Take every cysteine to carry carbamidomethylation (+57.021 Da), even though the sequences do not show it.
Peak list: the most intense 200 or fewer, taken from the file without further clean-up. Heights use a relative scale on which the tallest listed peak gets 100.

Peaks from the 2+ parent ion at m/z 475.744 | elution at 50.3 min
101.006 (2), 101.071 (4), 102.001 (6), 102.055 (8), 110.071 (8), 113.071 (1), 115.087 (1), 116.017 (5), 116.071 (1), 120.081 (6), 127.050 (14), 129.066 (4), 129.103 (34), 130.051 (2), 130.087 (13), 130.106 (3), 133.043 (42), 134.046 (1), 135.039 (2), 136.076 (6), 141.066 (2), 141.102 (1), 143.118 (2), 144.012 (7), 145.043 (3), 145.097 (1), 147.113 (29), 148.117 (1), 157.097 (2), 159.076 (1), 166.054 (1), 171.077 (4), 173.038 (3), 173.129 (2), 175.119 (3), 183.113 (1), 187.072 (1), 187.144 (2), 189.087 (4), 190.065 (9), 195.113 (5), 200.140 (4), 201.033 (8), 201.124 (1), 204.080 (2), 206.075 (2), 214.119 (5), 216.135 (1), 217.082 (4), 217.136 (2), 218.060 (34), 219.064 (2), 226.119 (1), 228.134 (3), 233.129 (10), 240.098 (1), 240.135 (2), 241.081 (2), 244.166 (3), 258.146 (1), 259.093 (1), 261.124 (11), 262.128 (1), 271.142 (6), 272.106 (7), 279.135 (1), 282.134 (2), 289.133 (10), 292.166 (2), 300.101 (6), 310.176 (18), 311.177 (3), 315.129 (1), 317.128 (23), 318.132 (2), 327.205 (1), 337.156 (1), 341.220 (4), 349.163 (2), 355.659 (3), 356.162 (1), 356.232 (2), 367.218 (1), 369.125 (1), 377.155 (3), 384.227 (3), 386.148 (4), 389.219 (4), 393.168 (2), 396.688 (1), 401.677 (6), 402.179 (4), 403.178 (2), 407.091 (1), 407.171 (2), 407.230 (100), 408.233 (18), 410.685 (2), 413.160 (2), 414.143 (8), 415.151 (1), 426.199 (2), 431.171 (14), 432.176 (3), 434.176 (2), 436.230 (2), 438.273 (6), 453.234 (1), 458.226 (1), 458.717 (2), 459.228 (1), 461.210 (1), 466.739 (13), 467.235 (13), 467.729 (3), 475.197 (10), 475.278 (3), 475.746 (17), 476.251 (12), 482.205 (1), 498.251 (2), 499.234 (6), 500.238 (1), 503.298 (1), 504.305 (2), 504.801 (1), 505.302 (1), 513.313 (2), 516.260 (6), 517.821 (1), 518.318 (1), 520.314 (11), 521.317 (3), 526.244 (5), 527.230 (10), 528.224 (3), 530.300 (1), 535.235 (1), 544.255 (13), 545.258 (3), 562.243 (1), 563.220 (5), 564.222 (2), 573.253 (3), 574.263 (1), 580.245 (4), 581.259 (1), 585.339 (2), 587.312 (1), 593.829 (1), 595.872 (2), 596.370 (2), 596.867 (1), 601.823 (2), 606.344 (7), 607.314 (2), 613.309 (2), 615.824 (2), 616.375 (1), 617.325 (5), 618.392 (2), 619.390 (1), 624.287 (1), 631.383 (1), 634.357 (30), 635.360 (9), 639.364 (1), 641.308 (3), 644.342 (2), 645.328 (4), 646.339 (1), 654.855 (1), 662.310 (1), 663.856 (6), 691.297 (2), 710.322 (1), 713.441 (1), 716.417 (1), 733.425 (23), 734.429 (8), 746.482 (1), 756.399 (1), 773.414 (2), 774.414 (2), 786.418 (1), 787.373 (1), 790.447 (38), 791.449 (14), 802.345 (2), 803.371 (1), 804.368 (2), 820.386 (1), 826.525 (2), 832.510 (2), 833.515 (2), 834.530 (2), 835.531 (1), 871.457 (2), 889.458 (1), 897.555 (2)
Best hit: CGVNIPYK (high, 99%)
Modified residues: only the fixed ones
Formula: C42H67N11O12S
Monoisotopic mass: 949.4691 Da
Cleavages seen: 7 of 7
Order not shown by the fragments: none
Fragment assignments: y1-H2O+ at 129.10; y1-NH3+ at 130.09; y1-H2O+ M+1 at 130.11; a1+ at 133.04; a1+ M+1 at 134.05; imm(Y) at 136.08; y1+ at 147.11; y1+ M+1 at 148.12; internal GV at 157.10; a2+ at 190.07; internal NI-CO at 200.14; internal VN at 214.12; b2+ at 218.06; b2+ M+1 at 219.06; internal NI at 228.13; internal PY-CO at 233.13; internal PY at 261.12; internal PY M+1 at 262.13; internal GVN at 271.14; a3+ at 289.13; y2-H2O+ at 292.17; y2+ at 310.18; y2+ M+1 at 311.18; b3+ at 317.13; b3+ M+1 at 318.13; internal VNI at 327.21; y6++ at 367.22; internal GVNI at 384.23; y3-H2O+ at 389.22; a4+ at 403.18; y3+ at 407.23; y3+ M+1 at 408.23; b4-H2O+ at 413.16; b4-NH3+ at 414.14; b4+ at 431.17; b4+ M+1 at 432.18; precursor-H2O++ at 466.74; a5+ at 516.26; y4+ at 520.31; y4+ M+1 at 521.32; b5-H2O+ at 526.24; b5-NH3+ at 527.23; b5+ at 544.26; b5+ M+1 at 545.26; a6+ at 613.31; y5-NH3+ at 617.33; b6-NH3+ at 624.29; y5+ at 634.36; y5+ M+1 at 635.36; b6+ at 641.31; y6+ at 733.43; y6+ M+1 at 734.43; y7-NH3+ at 773.41; y7+ at 790.45; y7+ M+1 at 791.45; b7+ at 804.37
Likely interfering peptide: TDGEQALKFPPPK, charge 3, m/z 476.59; its peaks: b2+ at 217.08; y2+ at 244.17; y3+ at 341.22; y4+ at 438.27; y5+ at 585.34; y7+ at 826.53; y8+ at 897.56

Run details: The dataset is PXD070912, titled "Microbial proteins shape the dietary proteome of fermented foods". Sample details: material: tempeh; extract: SDS lysate, S-Trap tryptic peptides. The peptides come from proteins digested with trypsin. How were the spectra acquired? On Orbitrap Exploris 480, using HCD.